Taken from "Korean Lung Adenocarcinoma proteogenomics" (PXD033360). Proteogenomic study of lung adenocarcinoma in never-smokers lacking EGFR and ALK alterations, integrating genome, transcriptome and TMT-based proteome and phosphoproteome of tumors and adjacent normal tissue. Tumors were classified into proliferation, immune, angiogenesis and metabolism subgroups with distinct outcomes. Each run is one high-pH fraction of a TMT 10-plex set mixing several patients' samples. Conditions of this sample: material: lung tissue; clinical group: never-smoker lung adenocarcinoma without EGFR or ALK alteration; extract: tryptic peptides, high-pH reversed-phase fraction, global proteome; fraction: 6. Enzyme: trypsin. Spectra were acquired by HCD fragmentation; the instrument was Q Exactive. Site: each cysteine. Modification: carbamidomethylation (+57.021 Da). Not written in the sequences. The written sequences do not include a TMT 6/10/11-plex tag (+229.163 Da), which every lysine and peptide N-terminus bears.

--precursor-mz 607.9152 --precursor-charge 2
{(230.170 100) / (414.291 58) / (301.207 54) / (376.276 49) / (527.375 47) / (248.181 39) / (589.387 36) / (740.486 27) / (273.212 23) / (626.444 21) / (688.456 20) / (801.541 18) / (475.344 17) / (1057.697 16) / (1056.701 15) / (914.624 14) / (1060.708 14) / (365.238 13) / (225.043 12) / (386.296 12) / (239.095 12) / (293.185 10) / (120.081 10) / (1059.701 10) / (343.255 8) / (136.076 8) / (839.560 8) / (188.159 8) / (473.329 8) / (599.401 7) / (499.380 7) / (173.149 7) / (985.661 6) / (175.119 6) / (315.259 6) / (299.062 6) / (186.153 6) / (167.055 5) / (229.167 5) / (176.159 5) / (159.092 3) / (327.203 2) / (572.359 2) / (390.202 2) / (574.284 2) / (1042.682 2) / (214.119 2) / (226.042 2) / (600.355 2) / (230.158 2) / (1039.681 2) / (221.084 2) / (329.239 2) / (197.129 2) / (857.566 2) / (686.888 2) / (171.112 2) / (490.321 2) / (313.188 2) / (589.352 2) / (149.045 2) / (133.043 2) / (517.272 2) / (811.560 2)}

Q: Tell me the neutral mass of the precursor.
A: 1213.816 Da, i.e. (m/z − 1.00728) × 2.

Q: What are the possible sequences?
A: ALLVNVK (confidence 99%)

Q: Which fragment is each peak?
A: 230.170: whole tag, 414.291: b2, 301.207: b1, 376.276: y1, 527.375: b3, 589.387: y3, 740.486: b5, 273.212: a1, 626.444: b4, 688.456: y4, 801.541: y5, 475.344: y2, 914.624: y6, 386.296: a2, 839.560: b6, 599.401: precursor-NH3²⁺, 499.380: a3, 327.203: int. LVN, 572.359: y3-NH3, 214.119: int. VN, 313.188: int. VNV, 811.560: a6

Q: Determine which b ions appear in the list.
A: b1, b2, b3, b4, b5 and b6.

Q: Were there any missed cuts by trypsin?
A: Missed cleavages: none.